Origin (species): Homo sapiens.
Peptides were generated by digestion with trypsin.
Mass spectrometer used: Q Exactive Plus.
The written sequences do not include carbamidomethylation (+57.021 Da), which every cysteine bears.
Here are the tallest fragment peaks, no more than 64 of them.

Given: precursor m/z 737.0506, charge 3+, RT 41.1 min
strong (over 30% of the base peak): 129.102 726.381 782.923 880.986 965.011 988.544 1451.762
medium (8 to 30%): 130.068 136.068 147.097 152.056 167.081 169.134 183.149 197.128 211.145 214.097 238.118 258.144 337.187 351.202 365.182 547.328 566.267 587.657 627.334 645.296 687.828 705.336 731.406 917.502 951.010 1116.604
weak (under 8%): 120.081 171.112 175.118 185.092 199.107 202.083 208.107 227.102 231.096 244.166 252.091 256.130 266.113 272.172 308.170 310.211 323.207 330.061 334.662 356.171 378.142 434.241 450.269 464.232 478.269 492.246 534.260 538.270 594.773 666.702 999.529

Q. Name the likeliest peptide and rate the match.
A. IPS(+79.97)APVIPTHQASVTTERPK
Confidence in the match: high

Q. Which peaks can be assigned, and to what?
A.
y1-H2O 129.102
internal PV-CO 169.134
internal PT-CO 171.112
a2 183.149
internal PV 197.128
internal PT 199.107
b2 211.145
internal TE 231.096
y2 244.166
internal ASV 258.144
internal PVI 310.211
b4-H3PO4 351.202
b3 378.142
b10-H2O^2+ 538.270
b6-H3PO4 547.328
y11^2+ 627.334
b6 645.296
y13^2+ 726.381
y6 731.406
y14^2+ 782.923
y16^2+ 880.986
y8 917.502
y18-H3PO4^2+ 951.010
y9 988.544
y19-H3PO4^2+ 999.529
y10 1116.604
y13 1451.762